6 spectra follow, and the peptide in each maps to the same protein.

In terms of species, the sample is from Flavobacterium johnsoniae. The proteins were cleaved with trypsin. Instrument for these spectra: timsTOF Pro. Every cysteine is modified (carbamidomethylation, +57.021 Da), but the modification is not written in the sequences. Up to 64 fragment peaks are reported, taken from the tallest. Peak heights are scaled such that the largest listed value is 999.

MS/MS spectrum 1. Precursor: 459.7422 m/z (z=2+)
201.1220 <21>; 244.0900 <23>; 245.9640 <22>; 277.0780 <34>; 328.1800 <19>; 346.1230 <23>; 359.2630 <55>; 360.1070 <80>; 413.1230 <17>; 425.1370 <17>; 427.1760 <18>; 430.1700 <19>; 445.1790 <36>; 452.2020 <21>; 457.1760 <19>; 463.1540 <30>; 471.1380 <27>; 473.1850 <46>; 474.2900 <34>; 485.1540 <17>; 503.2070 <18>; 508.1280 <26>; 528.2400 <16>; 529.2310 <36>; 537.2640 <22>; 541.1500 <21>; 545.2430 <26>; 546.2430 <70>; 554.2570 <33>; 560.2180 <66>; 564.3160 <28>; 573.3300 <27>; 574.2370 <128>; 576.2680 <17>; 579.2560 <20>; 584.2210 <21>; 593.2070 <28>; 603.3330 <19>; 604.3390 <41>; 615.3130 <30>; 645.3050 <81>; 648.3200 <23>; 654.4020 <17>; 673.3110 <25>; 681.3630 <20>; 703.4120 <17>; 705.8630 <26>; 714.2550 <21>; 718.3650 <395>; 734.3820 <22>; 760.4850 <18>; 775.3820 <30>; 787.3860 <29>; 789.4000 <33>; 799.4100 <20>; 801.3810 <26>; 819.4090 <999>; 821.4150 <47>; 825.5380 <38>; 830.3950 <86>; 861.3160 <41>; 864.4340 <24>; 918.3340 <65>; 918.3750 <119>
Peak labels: 359.2630: y3 +IVK, 474.2900: y4 +D, 603.3330: y5 +E, 718.3650: y6 +D, 819.4090: y7 +T, 201.1220: b2 +VT, 560.2180: b5 +DED, 673.3110: b6 +I, 427.1760: b4-H2O, 645.3050: a6, 346.1230: int. TDE, 473.1850: int. DEDI
What it could be:
* VTDEDIVK [almost certain]

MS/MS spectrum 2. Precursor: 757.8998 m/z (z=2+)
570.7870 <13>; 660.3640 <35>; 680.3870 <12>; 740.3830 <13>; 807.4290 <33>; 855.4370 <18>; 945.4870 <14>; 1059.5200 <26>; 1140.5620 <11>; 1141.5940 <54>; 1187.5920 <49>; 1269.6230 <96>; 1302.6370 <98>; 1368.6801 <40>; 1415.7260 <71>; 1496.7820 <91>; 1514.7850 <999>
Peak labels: 660.3640: y6, 807.4290: y7 +F, 1059.5200: y9 +DH, 1187.5920: y10 +K, 1302.6370: y11 +D, 1415.7260: y12 +L, 855.4370: b7, 1140.5620: b10 +GLD, 570.7870: b10++, 1269.6230: b11 +E, 1368.6801: b12 +V, 1514.7850: precursor
What it could be:
* VLDKDHFGLDEVK [almost certain]

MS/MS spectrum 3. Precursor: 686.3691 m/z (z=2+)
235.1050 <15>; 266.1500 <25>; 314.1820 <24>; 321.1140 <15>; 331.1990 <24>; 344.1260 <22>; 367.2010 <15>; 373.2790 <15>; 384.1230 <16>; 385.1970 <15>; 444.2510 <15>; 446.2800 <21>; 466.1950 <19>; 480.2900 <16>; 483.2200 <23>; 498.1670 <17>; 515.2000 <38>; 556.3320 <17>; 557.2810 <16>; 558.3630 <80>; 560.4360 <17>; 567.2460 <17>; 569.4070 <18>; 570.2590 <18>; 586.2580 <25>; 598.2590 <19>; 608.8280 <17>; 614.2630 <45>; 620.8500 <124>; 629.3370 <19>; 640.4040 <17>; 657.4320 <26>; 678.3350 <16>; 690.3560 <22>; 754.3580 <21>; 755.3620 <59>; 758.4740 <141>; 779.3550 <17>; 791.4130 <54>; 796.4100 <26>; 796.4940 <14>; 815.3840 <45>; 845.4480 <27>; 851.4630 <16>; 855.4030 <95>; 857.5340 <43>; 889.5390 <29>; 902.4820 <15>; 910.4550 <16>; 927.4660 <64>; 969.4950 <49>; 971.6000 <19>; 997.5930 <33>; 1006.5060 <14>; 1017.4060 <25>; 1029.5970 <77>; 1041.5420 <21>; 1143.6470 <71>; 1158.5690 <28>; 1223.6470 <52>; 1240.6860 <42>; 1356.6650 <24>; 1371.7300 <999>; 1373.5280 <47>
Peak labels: 558.3630: y5, 657.4320: y6 +V, 758.4740: y7 +T, 857.5340: y8 +V, 971.6000: y9 +N, 1143.6470: y11 +DG, 1240.6860: y12 +P, 620.8500: y12++, 344.1260: b3 +MPD, 515.2000: b5 +GN, 614.2630: b6 +V, 927.4660: b9 +TVI, 314.1820: y3-H2O, 640.4040: y6-NH3, 1223.6470: y12-NH3, 498.1670: b5-NH3, 1371.7300: precursor, 483.2200: int. PDGNV
What it could be:
* MPDGNVTVILQGK [almost certain]

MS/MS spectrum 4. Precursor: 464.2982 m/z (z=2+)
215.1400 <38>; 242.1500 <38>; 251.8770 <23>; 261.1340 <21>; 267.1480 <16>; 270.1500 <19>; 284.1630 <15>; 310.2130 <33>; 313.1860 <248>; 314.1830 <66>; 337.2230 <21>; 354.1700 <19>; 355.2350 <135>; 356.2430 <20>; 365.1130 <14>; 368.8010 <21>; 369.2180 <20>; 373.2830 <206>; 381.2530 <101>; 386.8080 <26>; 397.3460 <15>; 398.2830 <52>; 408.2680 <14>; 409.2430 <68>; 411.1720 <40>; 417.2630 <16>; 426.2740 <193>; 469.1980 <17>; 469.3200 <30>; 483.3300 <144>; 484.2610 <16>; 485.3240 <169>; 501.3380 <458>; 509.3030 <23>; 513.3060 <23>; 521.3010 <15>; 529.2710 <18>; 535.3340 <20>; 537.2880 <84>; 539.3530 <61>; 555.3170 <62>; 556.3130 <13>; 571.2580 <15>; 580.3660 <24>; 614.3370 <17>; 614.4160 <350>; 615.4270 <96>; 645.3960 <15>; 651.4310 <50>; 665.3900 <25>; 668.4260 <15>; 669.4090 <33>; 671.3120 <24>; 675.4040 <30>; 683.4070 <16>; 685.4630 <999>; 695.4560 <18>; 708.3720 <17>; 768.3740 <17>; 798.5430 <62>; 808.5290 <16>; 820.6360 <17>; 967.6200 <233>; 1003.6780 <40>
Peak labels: 373.2830: y3 +IIK, 501.3380: y4 +Q, 614.4160: y5 +I, 685.4630: y6 +A, 798.5430: y7 +L, 555.3170: b5, 483.3300: y4-H2O, 668.4260: y6-NH3, 409.2430: b4-H2O, 215.1400: a2, 242.1500: int. IQ, 313.1860: int. AIQ, 355.2350: int. IQI, 426.2740: int. LAIQ
What it could be:
* ELAIQIIK [almost certain]

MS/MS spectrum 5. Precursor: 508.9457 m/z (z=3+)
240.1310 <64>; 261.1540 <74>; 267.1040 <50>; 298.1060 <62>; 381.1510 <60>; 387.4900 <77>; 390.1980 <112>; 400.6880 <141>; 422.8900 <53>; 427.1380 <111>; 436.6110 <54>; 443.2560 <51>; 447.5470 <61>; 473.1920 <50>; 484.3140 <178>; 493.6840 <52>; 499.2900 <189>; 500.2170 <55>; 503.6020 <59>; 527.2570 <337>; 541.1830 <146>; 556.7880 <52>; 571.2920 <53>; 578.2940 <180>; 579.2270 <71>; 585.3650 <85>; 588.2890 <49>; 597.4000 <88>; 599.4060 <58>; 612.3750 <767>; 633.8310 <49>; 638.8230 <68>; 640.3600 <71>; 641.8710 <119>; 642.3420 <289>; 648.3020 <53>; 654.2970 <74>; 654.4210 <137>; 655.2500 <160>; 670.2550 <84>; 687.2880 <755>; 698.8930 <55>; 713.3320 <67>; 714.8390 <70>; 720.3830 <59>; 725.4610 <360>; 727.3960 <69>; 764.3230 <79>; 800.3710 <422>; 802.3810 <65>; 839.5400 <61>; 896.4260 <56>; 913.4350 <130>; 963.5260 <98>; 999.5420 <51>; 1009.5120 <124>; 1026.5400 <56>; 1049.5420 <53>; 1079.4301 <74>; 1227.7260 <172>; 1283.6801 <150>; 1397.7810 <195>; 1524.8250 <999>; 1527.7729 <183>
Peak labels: 261.1540: y2 +NK, 390.1980: y3 +E, 527.2570: y4 +H, 687.2880: y5 +C, 800.3710: y6 +L, 400.6880: y6++, 1026.5400: y8 +II, 578.2940: y9++ +E, 1283.6801: y10 +K, 642.3420: y10++, 727.3960: y12++ +GI, 499.2900: b5, 612.3750: b6 +I, 725.4610: b7 +I, 670.2550: y5-NH3, 896.4260: y7-NH3, 1009.5120: y8-NH3, 633.8310: y10-NH3++, 1524.8250: precursor, 381.1510: int. HEN, 427.1380: int. CHE, 484.3140: int. IKEI, 541.1830: int. CHEN
What it could be:
* AGIKEIILCHENK [almost certain]

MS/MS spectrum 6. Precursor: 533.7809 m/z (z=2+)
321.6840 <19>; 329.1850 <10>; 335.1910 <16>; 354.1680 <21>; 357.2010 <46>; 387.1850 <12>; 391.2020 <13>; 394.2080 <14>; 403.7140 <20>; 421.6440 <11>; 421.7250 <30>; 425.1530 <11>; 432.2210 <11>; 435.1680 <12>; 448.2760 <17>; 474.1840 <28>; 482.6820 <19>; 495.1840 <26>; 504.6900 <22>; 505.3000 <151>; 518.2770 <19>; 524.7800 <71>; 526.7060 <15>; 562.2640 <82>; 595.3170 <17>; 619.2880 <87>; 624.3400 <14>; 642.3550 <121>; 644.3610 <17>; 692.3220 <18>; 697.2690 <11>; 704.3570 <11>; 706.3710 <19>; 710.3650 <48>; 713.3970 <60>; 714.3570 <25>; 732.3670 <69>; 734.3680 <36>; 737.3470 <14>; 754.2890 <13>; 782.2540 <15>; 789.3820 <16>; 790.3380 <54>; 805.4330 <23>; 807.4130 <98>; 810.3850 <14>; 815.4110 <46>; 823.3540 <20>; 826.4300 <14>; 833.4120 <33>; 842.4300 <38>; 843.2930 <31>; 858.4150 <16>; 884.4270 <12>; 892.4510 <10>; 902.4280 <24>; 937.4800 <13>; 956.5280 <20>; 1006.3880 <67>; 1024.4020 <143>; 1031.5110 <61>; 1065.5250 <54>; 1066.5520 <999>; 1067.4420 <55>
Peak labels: 335.1910: y3 +TSK, 448.2760: y4 +L, 505.3000: y5 +G, 642.3550: y6 +H, 321.6840: y6++, 713.3970: y7 +A, 357.2010: y7++, 842.4300: y8 +E, 421.7250: y8++, 354.1680: b3 +[Gln->pyro-Glu]-QLE, 562.2640: b5 +AH, 619.2880: b6 +G, 732.3670: b7 +L, 833.4120: b8 +T, 624.3400: y6-H2O, 714.3570: b7-H2O, 815.4110: b8-H2O, 902.4280: b9-H2O, 524.7800: precursor-H2O++, 1066.5520: precursor
What it could be:
* [Gln->pyro-Glu]-QLEAHGLTSK [almost certain]

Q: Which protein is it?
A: Lon protease (lon, A5FG89).

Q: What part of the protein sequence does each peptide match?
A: MPDGNVTVILQGK (116-128), ELAIQIIK (171-178), VLDKDHFGLDEVK (353-365), QLEAHGLTSK (545-554), VTDEDIVK (604-611), AGIKEIILCHENK (763-775).

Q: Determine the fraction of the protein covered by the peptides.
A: Sequence coverage: 65/817 residues, 8%.